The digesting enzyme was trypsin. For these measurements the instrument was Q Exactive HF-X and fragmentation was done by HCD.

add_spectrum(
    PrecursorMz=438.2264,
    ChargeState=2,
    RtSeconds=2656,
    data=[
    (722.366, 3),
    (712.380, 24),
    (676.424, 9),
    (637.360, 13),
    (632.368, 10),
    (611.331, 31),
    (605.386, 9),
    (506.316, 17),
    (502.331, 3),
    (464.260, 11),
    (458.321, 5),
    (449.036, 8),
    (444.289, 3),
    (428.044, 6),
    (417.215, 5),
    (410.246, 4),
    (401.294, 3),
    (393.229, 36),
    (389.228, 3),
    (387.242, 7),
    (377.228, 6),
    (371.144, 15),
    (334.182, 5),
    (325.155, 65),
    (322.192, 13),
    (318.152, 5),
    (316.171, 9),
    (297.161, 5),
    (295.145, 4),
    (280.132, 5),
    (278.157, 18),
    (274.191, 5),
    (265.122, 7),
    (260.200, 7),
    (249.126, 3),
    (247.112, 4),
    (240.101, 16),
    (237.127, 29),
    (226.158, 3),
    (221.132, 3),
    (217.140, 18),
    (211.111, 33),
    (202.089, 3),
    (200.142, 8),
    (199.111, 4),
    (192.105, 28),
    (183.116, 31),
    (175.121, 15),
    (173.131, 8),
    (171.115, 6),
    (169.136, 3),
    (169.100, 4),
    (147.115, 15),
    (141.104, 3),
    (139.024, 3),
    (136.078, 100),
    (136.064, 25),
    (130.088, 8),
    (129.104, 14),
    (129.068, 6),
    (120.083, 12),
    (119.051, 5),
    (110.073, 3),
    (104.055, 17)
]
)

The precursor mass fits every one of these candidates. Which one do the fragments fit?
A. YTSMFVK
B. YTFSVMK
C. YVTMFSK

Final answer: B, YTFSVMK.

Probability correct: 99%
Peak assignments:
y1 147.12
y2 278.16
y3 377.23
y4 464.26
y5 611.33
y6 712.38
b2 265.12
y1-H2O 129.10
y1-NH3 130.09
y5-H2O++ 297.16
b2-H2O 247.11
a2 237.13
int. FSV-H2O 316.17
int. SVM 318.15
int. FSV 334.18
imm(M) 104.06
imm(F) 120.08
imm(Y) 136.08